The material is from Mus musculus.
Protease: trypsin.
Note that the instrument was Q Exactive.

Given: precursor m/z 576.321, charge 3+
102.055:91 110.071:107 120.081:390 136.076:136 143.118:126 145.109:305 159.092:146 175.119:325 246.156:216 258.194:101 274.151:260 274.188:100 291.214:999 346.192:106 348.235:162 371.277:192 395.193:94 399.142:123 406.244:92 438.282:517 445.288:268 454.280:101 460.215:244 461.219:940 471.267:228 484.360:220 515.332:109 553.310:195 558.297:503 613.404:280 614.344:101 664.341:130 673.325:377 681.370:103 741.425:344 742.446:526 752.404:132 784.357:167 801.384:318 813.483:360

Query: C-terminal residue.
R, arginine.

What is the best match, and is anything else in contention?
1. [+144.1021]-LLLEEALQDSPQAR, 99%

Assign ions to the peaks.
- 102.055: E immonium
- 145.109: whole tag
- 175.119: y1
- 246.156: y2
- 258.194: b1
- 371.277: b2
- 471.267: y4
- 484.360: b3
- 558.297: y5
- 613.404: b4
- 673.325: y6
- 742.446: b5
- 784.357: y7-NH3
- 801.384: y7
- 813.483: b6

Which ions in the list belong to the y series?
y1, y2, y4, y5, y6 and y7.